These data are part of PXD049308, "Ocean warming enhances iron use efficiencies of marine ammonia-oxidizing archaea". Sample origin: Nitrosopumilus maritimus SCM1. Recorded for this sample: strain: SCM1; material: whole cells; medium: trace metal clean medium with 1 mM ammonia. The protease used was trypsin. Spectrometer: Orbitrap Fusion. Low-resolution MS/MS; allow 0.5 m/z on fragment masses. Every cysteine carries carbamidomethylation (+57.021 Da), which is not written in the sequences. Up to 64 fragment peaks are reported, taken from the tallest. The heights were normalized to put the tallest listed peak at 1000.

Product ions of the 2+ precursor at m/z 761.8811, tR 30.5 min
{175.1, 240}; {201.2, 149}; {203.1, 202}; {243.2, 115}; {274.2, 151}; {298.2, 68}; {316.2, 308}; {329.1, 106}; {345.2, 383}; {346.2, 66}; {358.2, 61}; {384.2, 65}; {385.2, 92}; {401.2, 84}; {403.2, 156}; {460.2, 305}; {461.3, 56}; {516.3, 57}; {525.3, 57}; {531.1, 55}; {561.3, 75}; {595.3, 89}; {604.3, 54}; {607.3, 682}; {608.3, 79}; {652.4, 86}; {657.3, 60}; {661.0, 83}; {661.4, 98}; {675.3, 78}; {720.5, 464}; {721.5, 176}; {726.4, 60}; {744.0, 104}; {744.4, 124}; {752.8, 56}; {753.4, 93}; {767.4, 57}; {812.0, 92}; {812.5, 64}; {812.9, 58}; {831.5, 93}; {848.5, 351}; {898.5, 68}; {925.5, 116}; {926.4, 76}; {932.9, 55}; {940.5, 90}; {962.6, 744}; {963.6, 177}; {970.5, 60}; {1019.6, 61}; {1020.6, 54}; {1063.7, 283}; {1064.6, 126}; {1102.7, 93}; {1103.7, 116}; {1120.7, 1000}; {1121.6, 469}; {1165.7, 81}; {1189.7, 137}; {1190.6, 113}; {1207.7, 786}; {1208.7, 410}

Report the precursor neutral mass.
Neutral mass: 1521.748 Da; formula: (m/z − 1.00728) × 2.

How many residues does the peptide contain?
Residue count: 14.

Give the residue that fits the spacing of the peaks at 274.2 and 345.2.
Measured gap 71.0 versus residue mass 71.0: a match to alanine (A).

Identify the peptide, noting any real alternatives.
SDLSGTNQLFDAVR
Match probability: 0.99

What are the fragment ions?
a2 or y1 = 175.1; b2 = 203.1; y2 = 274.2; b3-18 = 298.2; b3 = 316.2; y3 = 345.2; b4-18 = 385.2; b4 = 403.2; b5 or y4 = 460.2; b6 = 561.3; y11-18^2 = 595.3; y11^2 = 604.3; y5 = 607.3; y5 isotope = 608.3; b7-18 = 657.3; y12^2 = 661.0; b7 = 675.3; y6 = 720.5; y6 isotope = 721.5; p-18^2 = 752.8; y7-17 = 831.5; y7 = 848.5; b9-18 = 898.5; y8 = 962.6; y8 isotope = 963.6; y9 = 1063.7; y9 isotope = 1064.6; y10-18 = 1102.7; y10-17 = 1103.7; y10 = 1120.7; y10 isotope = 1121.6; y11-18 = 1189.7; y11 = 1207.7; y11 isotope = 1208.7